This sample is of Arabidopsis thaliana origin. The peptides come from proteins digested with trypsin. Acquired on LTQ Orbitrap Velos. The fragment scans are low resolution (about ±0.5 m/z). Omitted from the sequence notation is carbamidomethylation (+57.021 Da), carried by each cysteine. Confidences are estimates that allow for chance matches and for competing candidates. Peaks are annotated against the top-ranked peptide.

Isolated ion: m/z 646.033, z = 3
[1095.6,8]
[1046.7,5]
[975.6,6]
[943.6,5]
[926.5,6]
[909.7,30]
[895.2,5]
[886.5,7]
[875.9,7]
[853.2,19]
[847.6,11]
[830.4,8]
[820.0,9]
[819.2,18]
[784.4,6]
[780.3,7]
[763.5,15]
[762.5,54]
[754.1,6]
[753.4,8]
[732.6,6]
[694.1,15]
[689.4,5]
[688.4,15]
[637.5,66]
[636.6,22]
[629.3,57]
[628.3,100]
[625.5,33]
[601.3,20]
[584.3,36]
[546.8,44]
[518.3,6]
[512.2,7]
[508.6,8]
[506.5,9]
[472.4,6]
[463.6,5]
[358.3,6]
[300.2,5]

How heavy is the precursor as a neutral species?
1935.077 Da [(m/z − 1.00728) × 3].

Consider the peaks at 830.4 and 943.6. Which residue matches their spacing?
The residue matching the gap of 113.2 is leucine or isoleucine (L/I), residue mass 113.1.

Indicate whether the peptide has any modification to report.
No.

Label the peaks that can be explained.
358.3 y6^2; 830.4 y7; 943.6 y8; 472.4 y8^2; 694.1 y13^2; 762.5 y14^2; 819.2 y15^2; 546.8 y15^3; 875.9 y16^2; 584.3 y16^3; 300.2 b3; 637.5 b6; 732.6 b14^2; 926.5 y8-NH3; 753.4 y14-H2O^2; 975.6 b10-H2O; 886.5 b17-H2O^2

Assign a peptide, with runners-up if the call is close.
{"ADLIHSAATILDKNNLVK": "99%"}

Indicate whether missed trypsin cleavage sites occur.
1 altogether: after K13.

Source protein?
DExH-box ATP-dependent RNA helicase DExH12 (BRR2A, Q9SYP1), residues 978 to 995 (other genes whose proteins hold it: 3).

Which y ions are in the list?
y6, y7, y8, y13, y14, y15 and y16.